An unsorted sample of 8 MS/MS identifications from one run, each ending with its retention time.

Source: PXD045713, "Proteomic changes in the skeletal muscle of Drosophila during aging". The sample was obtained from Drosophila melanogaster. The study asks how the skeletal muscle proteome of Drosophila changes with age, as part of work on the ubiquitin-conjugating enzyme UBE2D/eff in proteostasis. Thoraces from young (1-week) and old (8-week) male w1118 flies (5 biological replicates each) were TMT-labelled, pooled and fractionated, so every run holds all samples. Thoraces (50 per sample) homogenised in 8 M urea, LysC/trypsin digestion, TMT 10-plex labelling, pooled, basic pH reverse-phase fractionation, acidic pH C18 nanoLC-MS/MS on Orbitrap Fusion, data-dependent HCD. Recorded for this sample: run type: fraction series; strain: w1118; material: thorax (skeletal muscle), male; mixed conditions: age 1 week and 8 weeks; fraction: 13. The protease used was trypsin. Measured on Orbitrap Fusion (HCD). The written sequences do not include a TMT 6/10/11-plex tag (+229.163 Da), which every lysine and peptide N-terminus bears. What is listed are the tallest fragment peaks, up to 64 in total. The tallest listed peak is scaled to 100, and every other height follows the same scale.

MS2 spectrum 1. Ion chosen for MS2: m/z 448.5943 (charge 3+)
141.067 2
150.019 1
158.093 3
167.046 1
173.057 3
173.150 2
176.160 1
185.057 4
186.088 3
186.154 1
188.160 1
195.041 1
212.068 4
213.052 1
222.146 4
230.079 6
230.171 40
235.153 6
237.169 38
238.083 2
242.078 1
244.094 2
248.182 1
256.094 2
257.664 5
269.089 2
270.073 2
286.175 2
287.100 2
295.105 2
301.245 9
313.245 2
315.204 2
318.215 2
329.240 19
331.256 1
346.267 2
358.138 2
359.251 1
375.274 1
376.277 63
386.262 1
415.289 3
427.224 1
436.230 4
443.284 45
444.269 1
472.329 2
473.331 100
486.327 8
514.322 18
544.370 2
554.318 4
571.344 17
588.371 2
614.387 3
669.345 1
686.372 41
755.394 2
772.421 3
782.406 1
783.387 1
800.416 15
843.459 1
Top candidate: VNAGDNAPK
Confidence: high, 99%
Competing matches: none found
Labelled peaks:
- internal-NA-28, 158.093
- internal-GD, 173.057
- internal-NA, 186.088
- internal-DN, 230.079
- cleaved tag, 230.171
- y2(2+), 237.169
- internal-AGD, 244.094
- internal-GDN, 287.100
- a1, 301.245
- b1, 329.240
- internal-NAGD, 358.138
- y1-17, 359.251
- y1, 376.277
- a2, 415.289
- b2, 443.284
- y2, 473.331
- a3, 486.327
- b3, 514.322
- y3, 544.370
- b4-17, 554.318
- b4, 571.344
- b5-17, 669.345
- b5, 686.372
- a6, 772.421
- b6-18, 782.406
- b6-17, 783.387
- b6, 800.416
RT: 30.6 min

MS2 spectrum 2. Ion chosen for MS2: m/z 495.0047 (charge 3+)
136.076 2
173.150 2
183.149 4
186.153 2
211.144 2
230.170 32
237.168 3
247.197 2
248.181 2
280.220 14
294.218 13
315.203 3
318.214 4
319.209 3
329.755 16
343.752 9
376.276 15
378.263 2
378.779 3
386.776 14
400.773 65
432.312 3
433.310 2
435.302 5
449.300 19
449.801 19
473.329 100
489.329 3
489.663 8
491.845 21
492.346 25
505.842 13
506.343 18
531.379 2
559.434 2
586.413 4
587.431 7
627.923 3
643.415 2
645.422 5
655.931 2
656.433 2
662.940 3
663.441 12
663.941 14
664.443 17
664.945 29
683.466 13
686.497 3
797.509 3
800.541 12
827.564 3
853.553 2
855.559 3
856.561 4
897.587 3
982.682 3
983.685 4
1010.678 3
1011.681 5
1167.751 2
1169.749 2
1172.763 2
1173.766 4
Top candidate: KVNPLPK
Confidence: high, 99%
Competing matches: none found
Labelled peaks:
- internal-PL-28, 183.149
- internal-PL, 211.144
- cleaved tag, 230.170
- y2(2+), 237.168
- b1(2+), 294.218
- b2(2+), 343.752
- y1, 376.276
- b3(2+), 400.773
- b4(2+), 449.300
- b4(2+) iso1, 449.801
- y2, 473.329
- precursor-17(3+), 489.329
- b5(2+), 505.842
- a1, 559.434
- y3, 586.413
- b1, 587.431
- y4, 683.466
- b2, 686.497
- y5, 797.509
- b3, 800.541
- b4, 897.587
- a5, 982.682
- a5 iso1, 983.685
- b5, 1010.678
RT: 43.0 min

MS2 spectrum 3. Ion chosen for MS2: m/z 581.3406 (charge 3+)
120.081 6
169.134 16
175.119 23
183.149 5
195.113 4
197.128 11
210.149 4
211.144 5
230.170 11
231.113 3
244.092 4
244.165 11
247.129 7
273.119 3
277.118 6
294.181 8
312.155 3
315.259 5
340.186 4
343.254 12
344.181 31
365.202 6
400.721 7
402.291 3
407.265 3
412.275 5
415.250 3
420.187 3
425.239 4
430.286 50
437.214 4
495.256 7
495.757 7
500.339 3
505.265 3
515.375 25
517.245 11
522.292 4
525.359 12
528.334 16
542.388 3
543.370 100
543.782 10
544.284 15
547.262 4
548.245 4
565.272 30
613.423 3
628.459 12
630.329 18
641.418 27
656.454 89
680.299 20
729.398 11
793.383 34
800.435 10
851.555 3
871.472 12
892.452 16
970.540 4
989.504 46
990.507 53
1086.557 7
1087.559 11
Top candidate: LSLLPPVLDQFDR
Confidence: high, 99%
Competing matches: none found
Labelled peaks:
- F immonium, 120.081
- internal-PV-28, 169.134
- y1, 175.119
- internal-LP-28, 183.149
- internal-PP, 195.113
- internal-PV, 197.128
- internal-LP, 211.144
- cleaved tag, 230.170
- internal-DQ, 244.092
- y2-17, 273.119
- internal-PPV, 294.181
- a1, 315.259
- b1, 343.254
- a2, 402.291
- internal-LPPV, 407.265
- b2-18, 412.275
- y3-17, 420.187
- internal-PVLD, 425.239
- b2, 430.286
- y3, 437.214
- y8(2+), 495.256
- y8(2+) iso1, 495.757
- a3, 515.375
- internal-PPVLD, 522.292
- b3-18, 525.359
- b3, 543.370
- y9(2+), 543.782
- y4-18, 547.262
- y4-17, 548.245
- y4, 565.272
- a4, 628.459
- b4, 656.454
- y5, 680.299
- y6, 793.383
- y7, 892.452
- y8, 989.504
- y8 iso1, 990.507
- y9, 1086.557
RT: 139.6 min

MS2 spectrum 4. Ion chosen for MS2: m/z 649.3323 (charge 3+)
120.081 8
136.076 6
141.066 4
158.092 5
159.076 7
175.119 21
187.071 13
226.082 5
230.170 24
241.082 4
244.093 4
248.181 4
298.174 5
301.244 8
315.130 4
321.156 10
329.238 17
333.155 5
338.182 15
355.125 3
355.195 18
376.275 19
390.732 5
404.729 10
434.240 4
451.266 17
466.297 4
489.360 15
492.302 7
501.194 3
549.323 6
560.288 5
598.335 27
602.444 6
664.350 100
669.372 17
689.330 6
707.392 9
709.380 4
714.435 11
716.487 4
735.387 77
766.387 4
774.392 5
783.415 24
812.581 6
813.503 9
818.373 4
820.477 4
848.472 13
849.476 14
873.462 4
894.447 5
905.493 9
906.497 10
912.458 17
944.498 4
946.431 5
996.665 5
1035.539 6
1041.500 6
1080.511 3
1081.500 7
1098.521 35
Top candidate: VYGDAIGEENAFLYR
Confidence: high, 99%
Competing matches: none found
Labelled peaks:
- F immonium, 120.081
- Y immonium, 136.076
- y1-17, 158.092
- internal-DA-28, 159.076
- y1, 175.119
- internal-DA, 187.071
- internal-EN-18, 226.082
- cleaved tag, 230.170
- internal-EN, 244.093
- a1, 301.244
- internal-ENA, 315.130
- y2-17, 321.156
- b1, 329.238
- internal-NAF, 333.155
- y2, 338.182
- y3-17, 434.240
- y3, 451.266
- b2, 492.302
- b3, 549.323
- y4, 598.335
- b4, 664.350
- y5, 669.372
- a5, 707.392
- b5, 735.387
- y6-17, 766.387
- y6, 783.415
- a6, 820.477
- b6, 848.472
- b6 iso1, 849.476
- y7-18, 894.447
- b7, 905.493
- b7 iso1, 906.497
- y7, 912.458
- y8, 1041.500
- y9-18, 1080.511
- y9-17, 1081.500
- y9, 1098.521
RT: 83.9 min

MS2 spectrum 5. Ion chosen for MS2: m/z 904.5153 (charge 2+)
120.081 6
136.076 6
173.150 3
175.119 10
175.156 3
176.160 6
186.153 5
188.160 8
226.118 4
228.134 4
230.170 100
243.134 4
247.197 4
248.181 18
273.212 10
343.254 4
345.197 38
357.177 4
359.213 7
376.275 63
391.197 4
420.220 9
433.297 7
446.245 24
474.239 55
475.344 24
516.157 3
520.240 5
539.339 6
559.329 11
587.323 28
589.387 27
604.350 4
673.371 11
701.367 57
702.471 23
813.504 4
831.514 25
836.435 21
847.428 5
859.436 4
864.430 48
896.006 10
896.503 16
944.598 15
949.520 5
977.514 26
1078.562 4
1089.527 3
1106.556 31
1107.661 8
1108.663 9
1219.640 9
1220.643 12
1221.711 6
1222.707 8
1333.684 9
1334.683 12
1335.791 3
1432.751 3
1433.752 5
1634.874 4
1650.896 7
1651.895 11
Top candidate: DELNYIELNVK
Confidence: high, 99%
Competing matches: none found
Labelled peaks:
- Y immonium, 136.076
- internal-LN, 228.134
- cleaved tag, 230.170
- internal-EL, 243.134
- b1, 345.197
- internal-ELN, 357.177
- y1, 376.275
- internal-LNY, 391.197
- a2, 446.245
- b2, 474.239
- y2, 475.344
- internal-ELNY, 520.240
- a3, 559.329
- b3, 587.323
- y3, 589.387
- a4, 673.371
- b4, 701.367
- y4, 702.471
- y5-18, 813.504
- y5, 831.514
- a5, 836.435
- b5, 864.430
- precursor-17(2+), 896.006
- precursor-17(2+) iso1, 896.503
- y6, 944.598
- a6, 949.520
- b6, 977.514
- a7, 1078.562
- b7-17, 1089.527
- b7, 1106.556
- y7, 1107.661
- y7 iso1, 1108.663
- b8, 1219.640
- b8 iso1, 1220.643
- y8, 1221.711
- y8 iso1, 1222.707
- b9, 1333.684
- b9 iso1, 1334.683
- b10, 1432.751
- b10 iso1, 1433.752
RT: 92.5 min

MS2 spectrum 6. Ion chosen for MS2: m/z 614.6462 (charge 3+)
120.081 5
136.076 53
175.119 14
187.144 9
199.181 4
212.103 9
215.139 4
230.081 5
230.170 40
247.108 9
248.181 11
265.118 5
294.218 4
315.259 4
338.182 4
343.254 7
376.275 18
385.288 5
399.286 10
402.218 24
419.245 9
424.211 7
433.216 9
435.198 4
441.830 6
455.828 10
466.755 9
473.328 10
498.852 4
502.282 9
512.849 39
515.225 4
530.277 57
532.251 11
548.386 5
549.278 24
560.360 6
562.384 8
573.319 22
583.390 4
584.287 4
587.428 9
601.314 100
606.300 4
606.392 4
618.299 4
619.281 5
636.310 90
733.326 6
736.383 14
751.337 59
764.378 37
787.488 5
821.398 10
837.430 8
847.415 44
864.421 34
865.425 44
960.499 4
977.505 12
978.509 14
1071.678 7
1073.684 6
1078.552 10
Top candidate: GDQAYTLLDSPNYR
Confidence: high, 99%
Competing matches: none found
Labelled peaks:
- Y immonium, 136.076
- y1, 175.119
- internal-TL-28, 187.144
- internal-PN, 212.103
- internal-TL, 215.139
- cleaved tag, 230.170
- internal-YT-18, 247.108
- internal-YT, 265.118
- y2, 338.182
- b2, 402.218
- y3-17, 435.198
- a3, 502.282
- b3, 530.277
- y4-17, 532.251
- y4, 549.278
- a4, 573.319
- b4-17, 584.287
- b4, 601.314
- y5-18, 618.299
- y5-17, 619.281
- y5, 636.310
- y6-18, 733.326
- a5, 736.383
- y6, 751.337
- b5, 764.378
- a6, 837.430
- b6-18, 847.415
- y7, 864.421
- b6, 865.425
- b7-18, 960.499
- y8, 977.505
- b7, 978.509
- y9, 1078.552
RT: 61.0 min

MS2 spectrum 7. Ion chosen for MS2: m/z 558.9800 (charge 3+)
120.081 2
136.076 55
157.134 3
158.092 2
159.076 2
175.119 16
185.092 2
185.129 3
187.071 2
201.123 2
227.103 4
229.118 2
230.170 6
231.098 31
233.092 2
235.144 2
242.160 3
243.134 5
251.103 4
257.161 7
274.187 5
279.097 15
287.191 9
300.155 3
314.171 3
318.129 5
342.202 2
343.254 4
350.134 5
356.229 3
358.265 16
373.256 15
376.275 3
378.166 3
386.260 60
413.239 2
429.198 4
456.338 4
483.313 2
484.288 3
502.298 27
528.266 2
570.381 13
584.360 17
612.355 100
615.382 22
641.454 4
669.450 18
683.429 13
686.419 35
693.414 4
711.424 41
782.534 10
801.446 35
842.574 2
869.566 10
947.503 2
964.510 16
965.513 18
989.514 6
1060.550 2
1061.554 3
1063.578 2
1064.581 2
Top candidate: GVPEVYDALEVVR
Confidence: high, 99%
Competing matches: none found
Labelled peaks:
- Y immonium, 136.076
- internal-AL-28, 157.134
- y1-17, 158.092
- internal-DA-28, 159.076
- y1, 175.119
- internal-AL, 185.129
- internal-DA, 187.071
- internal-EV-28, 201.123
- internal-PE, 227.103
- internal-EV, 229.118
- cleaved tag, 230.170
- internal-LE, 243.134
- internal-YD-28, 251.103
- y2-17, 257.161
- y2, 274.187
- internal-YD, 279.097
- b1, 287.191
- internal-DAL, 300.155
- internal-ALE, 314.171
- internal-LEV, 342.202
- internal-YDA, 350.134
- y3-17, 356.229
- a2, 358.265
- y3, 373.256
- internal-VYD, 378.166
- b2, 386.260
- internal-ALEV, 413.239
- internal-DALE, 429.198
- b3, 483.313
- y4-18, 484.288
- y4, 502.298
- a4, 584.360
- b4, 612.355
- y5, 615.382
- a5, 683.429
- y6, 686.419
- b5-18, 693.414
- b5, 711.424
- y7, 801.446
- y8, 964.510
- y8 iso1, 965.513
- b7, 989.514
- b8, 1060.550
- b8 iso1, 1061.554
- y9, 1063.578
RT: 100.5 min

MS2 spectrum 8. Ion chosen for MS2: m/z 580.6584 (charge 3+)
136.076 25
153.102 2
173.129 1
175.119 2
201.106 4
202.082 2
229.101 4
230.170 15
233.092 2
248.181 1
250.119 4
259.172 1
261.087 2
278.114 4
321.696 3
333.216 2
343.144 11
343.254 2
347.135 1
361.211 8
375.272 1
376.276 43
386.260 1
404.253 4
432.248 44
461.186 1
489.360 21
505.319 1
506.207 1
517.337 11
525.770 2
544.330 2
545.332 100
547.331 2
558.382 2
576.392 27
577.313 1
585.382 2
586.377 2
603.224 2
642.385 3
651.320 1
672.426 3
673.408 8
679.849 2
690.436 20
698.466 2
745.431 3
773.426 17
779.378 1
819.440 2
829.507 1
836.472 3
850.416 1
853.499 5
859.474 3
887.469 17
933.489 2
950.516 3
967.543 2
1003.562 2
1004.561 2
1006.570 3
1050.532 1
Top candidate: MAIPMNYNSLK
Confidence: high, 99%
Competing matches: none found
Labelled peaks:
- Y immonium, 136.076
- internal-PM-28, 201.106
- internal-NS, 202.082
- internal-PM, 229.101
- cleaved tag, 230.170
- internal-NY-28, 250.119
- internal-NY, 278.114
- a1, 333.216
- internal-PMN, 343.144
- b1, 361.211
- y1, 376.276
- a2, 404.253
- b2, 432.248
- y2, 489.360
- internal-PMNY, 506.207
- a3, 517.337
- b3, 545.332
- y3-18, 558.382
- y3, 576.392
- b4, 642.385
- y4-18, 672.426
- y4-17, 673.408
- y4, 690.436
- a5, 745.431
- b5, 773.426
- y5-17, 836.472
- y5, 853.499
- a6, 859.474
- b6, 887.469
- y6-17, 950.516
- y6, 967.543
- b7, 1050.532
RT: 89.3 min